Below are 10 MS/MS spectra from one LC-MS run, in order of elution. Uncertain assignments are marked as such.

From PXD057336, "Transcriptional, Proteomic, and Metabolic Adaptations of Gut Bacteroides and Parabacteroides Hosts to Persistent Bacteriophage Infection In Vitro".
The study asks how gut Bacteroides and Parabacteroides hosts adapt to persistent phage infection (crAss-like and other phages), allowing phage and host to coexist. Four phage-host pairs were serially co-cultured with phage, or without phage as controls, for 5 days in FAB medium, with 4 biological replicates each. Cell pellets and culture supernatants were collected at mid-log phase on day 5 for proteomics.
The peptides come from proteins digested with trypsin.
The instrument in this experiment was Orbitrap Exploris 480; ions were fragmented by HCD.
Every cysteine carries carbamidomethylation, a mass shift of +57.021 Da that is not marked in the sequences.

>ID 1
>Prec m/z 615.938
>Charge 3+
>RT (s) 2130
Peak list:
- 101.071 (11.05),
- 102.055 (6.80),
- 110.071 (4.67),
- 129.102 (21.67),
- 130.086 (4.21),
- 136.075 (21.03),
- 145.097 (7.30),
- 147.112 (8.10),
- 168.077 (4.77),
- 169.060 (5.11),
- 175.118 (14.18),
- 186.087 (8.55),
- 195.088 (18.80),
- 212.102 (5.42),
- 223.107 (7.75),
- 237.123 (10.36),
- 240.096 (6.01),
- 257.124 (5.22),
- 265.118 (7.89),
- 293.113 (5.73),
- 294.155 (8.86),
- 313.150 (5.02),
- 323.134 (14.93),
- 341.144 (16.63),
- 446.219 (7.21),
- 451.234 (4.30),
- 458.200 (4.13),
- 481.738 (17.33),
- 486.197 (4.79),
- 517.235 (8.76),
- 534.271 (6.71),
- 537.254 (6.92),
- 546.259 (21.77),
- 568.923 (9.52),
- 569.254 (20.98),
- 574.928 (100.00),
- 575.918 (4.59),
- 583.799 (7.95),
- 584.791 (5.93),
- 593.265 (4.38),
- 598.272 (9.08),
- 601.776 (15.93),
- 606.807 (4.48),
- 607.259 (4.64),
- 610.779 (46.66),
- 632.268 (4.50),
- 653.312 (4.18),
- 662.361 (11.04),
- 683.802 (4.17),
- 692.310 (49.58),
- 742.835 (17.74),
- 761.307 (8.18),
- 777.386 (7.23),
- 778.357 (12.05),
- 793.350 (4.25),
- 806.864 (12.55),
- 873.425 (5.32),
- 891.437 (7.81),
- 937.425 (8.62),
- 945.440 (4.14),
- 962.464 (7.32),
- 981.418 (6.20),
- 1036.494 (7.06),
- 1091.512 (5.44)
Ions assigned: none made
Best candidate: unknown

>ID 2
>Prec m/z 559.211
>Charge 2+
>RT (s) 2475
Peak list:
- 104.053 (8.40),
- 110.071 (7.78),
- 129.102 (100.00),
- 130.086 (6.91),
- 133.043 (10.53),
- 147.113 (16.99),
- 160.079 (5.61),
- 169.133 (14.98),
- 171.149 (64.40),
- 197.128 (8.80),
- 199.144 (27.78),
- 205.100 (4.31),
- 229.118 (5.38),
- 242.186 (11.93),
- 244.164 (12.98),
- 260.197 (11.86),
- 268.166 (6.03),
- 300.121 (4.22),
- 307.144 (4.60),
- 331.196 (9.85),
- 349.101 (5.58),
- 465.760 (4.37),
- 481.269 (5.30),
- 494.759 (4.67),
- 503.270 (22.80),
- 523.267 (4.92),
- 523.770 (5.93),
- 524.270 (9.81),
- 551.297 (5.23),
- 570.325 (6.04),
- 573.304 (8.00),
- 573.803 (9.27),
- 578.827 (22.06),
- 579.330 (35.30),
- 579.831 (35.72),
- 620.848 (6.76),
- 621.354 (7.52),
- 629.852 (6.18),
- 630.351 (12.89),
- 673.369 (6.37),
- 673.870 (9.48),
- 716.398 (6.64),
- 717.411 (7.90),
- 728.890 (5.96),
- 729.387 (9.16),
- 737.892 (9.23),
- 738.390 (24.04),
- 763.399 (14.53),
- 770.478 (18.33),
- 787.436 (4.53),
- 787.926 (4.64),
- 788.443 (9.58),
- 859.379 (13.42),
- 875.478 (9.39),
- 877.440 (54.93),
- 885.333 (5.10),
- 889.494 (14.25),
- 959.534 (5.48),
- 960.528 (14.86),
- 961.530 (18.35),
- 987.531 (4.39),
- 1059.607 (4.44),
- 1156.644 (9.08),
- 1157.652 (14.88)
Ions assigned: 147.11 y1+ +K, 307.14 y2+ +C, 885.33 y8+, 129.10 y1-H2O+, 130.09 y1-NH3+, 205.10 a2+, 104.05 imm M, 133.04 imm C(cam)
Best candidate: MTGAGMM[Oxidation]DCK
Match confidence: 0.50
Next best: MTGAGM[Oxidation]MDCK (0.35)
Probable second peptide in the scan: MGCPIKGDLK/2 at m/z 559.79, with 260.20 y2+, 349.10 b3+, 770.48 y7+, 859.38 b8+, 987.53 y9+

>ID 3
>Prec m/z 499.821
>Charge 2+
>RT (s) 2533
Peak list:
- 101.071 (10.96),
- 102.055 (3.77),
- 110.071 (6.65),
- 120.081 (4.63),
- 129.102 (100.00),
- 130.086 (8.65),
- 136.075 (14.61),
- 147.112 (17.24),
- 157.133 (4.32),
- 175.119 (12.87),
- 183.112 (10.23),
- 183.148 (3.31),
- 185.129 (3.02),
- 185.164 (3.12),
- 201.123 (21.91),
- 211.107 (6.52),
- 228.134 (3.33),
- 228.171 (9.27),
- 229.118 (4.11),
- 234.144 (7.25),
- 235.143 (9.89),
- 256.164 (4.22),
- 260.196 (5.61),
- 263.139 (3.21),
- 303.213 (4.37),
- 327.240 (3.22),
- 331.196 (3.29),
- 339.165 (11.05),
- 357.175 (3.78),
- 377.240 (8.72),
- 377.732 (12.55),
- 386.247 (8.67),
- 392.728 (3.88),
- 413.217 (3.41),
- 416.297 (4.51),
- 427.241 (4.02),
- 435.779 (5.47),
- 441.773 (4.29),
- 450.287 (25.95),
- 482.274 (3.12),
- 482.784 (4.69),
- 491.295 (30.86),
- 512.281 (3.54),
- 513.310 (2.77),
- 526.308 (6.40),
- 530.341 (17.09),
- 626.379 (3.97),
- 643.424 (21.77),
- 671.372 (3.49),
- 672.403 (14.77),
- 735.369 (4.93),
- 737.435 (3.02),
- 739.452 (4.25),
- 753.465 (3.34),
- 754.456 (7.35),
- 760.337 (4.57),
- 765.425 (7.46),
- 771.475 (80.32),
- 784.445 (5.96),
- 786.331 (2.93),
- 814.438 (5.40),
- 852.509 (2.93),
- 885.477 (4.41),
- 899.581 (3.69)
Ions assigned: 147.11 y1+ +K, 260.20 y2+ +L, 672.40 y6+, 771.48 y7+ +V, 386.25 y7++, 899.58 y8+ +K, 450.29 y8++, 228.17 b2+ +VK, 327.24 b3+ +V, 739.45 b7+, 129.10 y1-H2O+, 130.09 y1-NH3+, 754.46 y7-NH3+, 377.73 y7-NH3++, 441.77 y8-NH3++, 413.22 internal NNAL
Best candidate: VKVNNALLK
Match confidence: 0.65

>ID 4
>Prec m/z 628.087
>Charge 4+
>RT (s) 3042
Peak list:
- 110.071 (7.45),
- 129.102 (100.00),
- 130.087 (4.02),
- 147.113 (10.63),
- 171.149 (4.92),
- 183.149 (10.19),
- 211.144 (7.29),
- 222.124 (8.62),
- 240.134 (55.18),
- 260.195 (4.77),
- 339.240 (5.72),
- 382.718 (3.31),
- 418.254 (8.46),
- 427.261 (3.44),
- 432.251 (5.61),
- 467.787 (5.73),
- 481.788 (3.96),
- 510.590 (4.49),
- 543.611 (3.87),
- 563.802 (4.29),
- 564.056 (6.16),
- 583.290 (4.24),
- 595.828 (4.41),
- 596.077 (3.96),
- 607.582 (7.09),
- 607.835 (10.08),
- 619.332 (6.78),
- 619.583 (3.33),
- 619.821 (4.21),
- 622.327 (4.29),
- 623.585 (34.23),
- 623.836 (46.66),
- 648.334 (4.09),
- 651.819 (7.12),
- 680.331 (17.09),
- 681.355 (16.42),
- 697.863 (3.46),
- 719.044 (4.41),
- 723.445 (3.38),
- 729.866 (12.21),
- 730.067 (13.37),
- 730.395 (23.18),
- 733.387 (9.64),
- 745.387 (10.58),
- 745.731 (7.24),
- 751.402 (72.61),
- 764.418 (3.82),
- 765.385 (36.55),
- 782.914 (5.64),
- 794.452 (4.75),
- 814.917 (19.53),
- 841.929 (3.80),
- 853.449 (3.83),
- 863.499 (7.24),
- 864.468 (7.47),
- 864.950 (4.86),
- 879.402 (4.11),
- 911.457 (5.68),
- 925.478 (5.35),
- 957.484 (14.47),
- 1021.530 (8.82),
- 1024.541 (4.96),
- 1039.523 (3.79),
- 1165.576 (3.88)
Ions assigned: 147.11 y1+ +K, 260.20 y2+ +L, 879.40 y7+, 1165.58 y10+ +GTK, 583.29 y10++, 651.82 y11++ +H, 680.33 y12++ +G, 729.87 y13++ +V, 765.39 y14++ +A, 510.59 y14+++, 814.92 y15++ +V, 543.61 y15+++, 957.48 y18++ +GEV, 1021.53 y19++ +K, 681.36 y19+++, 719.04 y20+++ +L, 751.40 y21+++ +P, 563.80 y21++++, 595.83 y22++++ +K, 129.10 y1-H2O+, 130.09 y1-NH3+, 619.82 y11-CH4SO++, 648.33 y12-CH4SO++, 697.86 y13-CH4SO++, 733.39 y14-CH4SO++, 782.91 y15-CH4SO++, 925.48 y18-CH4SO++, 240.13 b2-H2O+, 382.72 b7-H2O++, 863.50 b8-H2O+, 432.25 b8-H2O++, 481.79 b9-H2O++, 623.59 prec-H2O++++, 623.84 prec-NH3++++, 183.15 internal PL-CO, 211.14 internal PL, 339.24 internal KPL, 110.07 imm H, 564.06 y21++++ iso1, 596.08 y22++++ iso1
Best candidate: EKPLKGEVVAVGHGTKDEEM[Oxidation]VLK
Match confidence: 0.99

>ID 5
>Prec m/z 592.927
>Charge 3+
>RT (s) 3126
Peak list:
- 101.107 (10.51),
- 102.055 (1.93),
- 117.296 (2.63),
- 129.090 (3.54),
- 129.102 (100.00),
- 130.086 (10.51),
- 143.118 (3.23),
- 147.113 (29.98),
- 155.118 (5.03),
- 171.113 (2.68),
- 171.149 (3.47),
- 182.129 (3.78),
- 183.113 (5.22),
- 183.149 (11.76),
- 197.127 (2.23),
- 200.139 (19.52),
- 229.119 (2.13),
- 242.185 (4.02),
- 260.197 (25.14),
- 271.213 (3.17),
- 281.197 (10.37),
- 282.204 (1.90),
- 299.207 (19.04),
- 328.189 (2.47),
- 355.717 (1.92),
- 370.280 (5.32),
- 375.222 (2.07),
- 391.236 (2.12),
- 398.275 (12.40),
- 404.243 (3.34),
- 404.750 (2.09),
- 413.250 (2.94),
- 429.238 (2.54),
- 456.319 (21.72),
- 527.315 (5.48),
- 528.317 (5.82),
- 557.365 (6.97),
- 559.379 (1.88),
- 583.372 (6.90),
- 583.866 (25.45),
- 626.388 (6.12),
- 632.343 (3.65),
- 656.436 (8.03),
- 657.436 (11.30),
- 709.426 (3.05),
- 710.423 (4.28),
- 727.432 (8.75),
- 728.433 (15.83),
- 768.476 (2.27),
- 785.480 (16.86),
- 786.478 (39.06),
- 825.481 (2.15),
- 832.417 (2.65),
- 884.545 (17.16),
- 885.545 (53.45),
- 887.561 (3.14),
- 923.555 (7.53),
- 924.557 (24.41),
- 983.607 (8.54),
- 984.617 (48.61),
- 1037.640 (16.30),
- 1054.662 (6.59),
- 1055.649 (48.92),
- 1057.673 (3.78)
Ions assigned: none made
Best candidate: no reliable match
A peptide near this m/z would explain some peaks: KAVVEVTPVLK/2 at m/z 591.88, with 147.11 y1+, 200.14 b2+, 260.20 y2+, 299.21 b3+, 398.28 b4+, 456.32 y4+, 527.32 b5+, 557.37 y5+, 626.39 b6+, 656.44 y6+, 727.43 b7+, 785.48 y7+, 884.55 y8+, 923.56 b9+, 983.61 y9+

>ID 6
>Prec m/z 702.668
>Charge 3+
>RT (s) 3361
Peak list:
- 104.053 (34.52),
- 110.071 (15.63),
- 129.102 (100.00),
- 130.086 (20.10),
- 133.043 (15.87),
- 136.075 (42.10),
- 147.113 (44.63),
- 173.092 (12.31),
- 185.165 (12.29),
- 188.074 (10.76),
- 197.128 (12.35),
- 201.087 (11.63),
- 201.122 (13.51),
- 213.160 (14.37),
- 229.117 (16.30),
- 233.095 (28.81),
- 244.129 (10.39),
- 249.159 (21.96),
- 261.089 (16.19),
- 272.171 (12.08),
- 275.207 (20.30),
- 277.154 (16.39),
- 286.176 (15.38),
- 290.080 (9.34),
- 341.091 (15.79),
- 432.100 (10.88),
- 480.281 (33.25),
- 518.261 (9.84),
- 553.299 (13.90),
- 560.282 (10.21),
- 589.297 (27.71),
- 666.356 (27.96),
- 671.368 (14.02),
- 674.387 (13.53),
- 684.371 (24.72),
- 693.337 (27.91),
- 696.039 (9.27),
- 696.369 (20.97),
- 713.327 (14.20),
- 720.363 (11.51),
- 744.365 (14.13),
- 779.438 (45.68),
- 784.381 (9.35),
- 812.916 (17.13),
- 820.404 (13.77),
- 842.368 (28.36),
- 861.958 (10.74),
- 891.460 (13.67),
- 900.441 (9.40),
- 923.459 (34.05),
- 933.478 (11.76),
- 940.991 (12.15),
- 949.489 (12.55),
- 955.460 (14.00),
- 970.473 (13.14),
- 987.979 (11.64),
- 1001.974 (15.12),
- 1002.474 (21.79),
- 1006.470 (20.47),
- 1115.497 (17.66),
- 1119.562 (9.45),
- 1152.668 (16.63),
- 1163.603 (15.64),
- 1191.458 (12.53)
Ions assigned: 147.11 y1+ +K, 275.21 y2+ +K, 553.30 y4+ +YD, 277.15 y4++, 1152.67 y9+, 923.46 y14++, 987.98 y15++ +E, 261.09 b2+ +ME, 129.10 y1-H2O+, 130.09 y1-NH3+, 891.46 y14-CH4SO++, 233.10 a2+, 518.26 internal EKPY, 104.05 imm M, 133.04 imm C(cam), 136.08 imm Y
Best candidate: MECEM[Oxidation]EKPYILIYDKK
Match confidence: 0.90

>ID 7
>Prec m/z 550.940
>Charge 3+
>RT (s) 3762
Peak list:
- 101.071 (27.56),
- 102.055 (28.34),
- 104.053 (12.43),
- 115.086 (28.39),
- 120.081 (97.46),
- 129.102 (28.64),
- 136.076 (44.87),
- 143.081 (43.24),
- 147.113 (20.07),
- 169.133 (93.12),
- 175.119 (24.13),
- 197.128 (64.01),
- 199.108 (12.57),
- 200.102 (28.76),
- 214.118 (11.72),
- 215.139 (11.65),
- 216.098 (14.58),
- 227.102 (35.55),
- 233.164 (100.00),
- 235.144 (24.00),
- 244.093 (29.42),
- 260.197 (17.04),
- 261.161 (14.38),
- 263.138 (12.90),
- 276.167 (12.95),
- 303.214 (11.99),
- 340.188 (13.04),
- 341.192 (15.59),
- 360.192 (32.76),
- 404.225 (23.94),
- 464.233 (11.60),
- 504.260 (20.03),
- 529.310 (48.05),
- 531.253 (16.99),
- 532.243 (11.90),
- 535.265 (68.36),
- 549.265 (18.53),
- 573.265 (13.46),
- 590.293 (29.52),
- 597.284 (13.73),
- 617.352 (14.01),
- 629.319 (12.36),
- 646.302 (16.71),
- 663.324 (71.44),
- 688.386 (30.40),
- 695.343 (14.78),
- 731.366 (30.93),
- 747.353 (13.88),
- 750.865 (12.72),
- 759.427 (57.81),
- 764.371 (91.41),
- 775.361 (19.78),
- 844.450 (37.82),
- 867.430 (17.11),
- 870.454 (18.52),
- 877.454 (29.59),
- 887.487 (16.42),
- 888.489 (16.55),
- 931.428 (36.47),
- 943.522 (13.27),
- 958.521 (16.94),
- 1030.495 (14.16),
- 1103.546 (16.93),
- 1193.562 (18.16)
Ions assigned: none made
Best candidate: not identified
A peptide near this m/z would explain some peaks: DKFQAINEANEVLSDPEKR/4 at m/z 551.53, with 175.12 y1+, 303.21 y2+, 529.31 y4+, 590.29 b5+, 731.37 y6+, 844.45 y7+, 943.52 y8+

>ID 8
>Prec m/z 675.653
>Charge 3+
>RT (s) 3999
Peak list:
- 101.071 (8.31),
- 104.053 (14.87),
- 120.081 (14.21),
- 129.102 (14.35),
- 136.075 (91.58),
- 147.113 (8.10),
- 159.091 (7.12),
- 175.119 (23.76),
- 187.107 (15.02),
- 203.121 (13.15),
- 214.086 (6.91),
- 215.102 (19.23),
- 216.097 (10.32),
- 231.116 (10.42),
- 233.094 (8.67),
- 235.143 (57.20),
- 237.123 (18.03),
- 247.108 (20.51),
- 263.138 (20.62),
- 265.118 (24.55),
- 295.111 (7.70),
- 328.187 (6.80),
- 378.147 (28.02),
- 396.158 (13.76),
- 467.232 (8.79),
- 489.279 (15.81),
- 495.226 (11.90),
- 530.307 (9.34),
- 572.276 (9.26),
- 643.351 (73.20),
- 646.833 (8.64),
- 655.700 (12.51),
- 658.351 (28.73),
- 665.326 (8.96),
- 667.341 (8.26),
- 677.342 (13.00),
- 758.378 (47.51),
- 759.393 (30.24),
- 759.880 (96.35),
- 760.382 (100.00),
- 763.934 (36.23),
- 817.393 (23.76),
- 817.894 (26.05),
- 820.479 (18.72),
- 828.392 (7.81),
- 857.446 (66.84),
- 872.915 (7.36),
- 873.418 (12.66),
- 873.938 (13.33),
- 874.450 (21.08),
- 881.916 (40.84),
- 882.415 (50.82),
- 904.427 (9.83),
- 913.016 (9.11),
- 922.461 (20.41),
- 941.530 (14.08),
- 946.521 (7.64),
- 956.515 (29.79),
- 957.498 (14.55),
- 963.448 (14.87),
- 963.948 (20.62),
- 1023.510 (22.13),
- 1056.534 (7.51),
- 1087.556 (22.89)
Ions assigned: 175.12 y1+ +R, 489.28 y8++, 646.83 y11++ +AED, 759.88 y13++ +PE, 817.39 y14++ +D, 881.92 y15++ +E, 963.45 y16++ +Y, 263.14 b2+ +VY, 872.92 y15-H2O++, 235.14 a2+, 328.19 internal LVD, 136.08 imm Y, 760.38 y13++ iso1, 817.89 y14++ iso1, 873.42 y15-H2O++ iso1, 882.42 y15++ iso1, 963.95 y16++ iso1
Best candidate: VYEDPEAEDGYRVLVDR
Match confidence: 0.90

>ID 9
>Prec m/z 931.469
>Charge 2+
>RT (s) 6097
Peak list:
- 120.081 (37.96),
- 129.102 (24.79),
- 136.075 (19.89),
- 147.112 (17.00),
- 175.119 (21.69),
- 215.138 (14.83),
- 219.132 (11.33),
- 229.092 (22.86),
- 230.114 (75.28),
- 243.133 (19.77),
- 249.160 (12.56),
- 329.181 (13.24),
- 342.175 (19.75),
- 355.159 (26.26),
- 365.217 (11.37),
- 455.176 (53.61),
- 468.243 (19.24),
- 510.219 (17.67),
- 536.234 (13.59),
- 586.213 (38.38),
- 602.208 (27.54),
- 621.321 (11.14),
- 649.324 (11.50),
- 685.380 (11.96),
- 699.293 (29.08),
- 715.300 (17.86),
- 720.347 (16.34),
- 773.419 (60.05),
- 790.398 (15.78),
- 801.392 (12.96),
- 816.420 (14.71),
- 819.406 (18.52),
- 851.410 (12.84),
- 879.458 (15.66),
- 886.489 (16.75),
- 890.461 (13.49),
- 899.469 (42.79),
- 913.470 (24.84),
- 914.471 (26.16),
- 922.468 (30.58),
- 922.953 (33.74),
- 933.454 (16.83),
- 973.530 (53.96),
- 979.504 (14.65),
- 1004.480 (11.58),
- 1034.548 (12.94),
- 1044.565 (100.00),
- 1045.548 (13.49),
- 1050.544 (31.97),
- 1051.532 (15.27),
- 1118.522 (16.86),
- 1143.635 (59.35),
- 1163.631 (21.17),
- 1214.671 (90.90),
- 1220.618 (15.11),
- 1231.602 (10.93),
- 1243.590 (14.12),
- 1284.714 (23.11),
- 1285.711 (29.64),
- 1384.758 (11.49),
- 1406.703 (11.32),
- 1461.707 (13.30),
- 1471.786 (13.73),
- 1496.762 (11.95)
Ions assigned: 219.13 y2+ +TV, 851.41 y7+, 979.50 y8+ +K, 1050.54 y9+ +A, 1163.63 y10+ +I, 819.41 y14++, 455.18 b4+, 586.21 b5+ +M, 699.29 b6+ +L, 1496.76 b13+, 899.47 prec-CH4SO++, 922.47 prec-H2O++, 922.95 prec-NH3++
Best candidate: [Gln->pyro-Glu]-QIDDMLIAKDKEIM[Oxidation]TV
Match confidence: 0.99

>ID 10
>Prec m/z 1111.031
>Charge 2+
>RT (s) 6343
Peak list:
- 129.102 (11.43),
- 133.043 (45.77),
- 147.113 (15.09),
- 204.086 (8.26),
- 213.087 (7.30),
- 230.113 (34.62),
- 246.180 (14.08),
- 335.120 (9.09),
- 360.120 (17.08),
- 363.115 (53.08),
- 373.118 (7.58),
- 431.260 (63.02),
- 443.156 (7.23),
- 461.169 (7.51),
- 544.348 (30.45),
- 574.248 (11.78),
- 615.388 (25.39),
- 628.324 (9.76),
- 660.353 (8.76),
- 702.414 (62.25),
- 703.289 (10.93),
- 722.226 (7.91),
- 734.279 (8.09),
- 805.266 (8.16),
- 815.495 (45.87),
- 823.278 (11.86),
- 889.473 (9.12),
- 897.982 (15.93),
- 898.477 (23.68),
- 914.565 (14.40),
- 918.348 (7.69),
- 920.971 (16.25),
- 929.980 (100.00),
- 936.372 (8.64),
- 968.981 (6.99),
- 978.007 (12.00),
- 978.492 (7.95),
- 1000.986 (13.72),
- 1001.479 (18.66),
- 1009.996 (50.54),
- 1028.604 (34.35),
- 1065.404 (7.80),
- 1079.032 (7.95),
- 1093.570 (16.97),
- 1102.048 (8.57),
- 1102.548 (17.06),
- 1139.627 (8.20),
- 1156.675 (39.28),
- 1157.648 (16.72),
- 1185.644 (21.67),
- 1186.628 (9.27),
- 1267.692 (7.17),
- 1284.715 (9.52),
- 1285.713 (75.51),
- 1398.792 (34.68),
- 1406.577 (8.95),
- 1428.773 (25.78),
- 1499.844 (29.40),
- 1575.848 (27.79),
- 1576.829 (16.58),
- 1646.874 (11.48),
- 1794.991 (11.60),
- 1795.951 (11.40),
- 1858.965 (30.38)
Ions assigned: 147.11 y1+ +K, 246.18 y2+ +V, 431.26 y4+ +GQ, 544.35 y5+ +L, 615.39 y6+ +A, 702.41 y7+ +S, 815.50 y8+ +L, 914.57 y9+ +V, 1028.60 y10+ +N, 1156.68 y11+ +Q, 1285.71 y12+ +E, 1398.79 y13+ +L, 1499.84 y14+ +T, 1646.87 y15+ +M[Oxidation], 1858.97 y17+ +PD, 929.98 y17++, 1010.00 y18++ +C, 363.12 b3+ +MAC, 722.23 b6+ +PDM[Oxidation], 823.28 b7+ +T, 936.37 b8+ +L, 1065.40 b9+ +E, 1406.58 b12+ +QNV, 129.10 y1-H2O+, 1139.63 y11-NH3+, 1267.69 y12-H2O+, 897.98 y17-CH4SO++, 920.97 y17-H2O++, 1000.99 y18-H2O++, 1001.48 y18-NH3++, 805.27 b7-H2O+, 918.35 b8-H2O+, 335.12 a3+, 1079.03 prec-CH4SO++, 1102.05 prec-H2O++, 213.09 internal PD, 360.12 internal PDM[Oxidation], 373.12 internal CPD, 461.17 internal PDM[Oxidation]T, 133.04 imm C(cam), 898.48 y17-CH4SO++ iso1, 1102.55 prec-H2O++ iso1
Best candidate: MACPDM[Oxidation]TLEQNVLSALGQVK
Match confidence: 0.99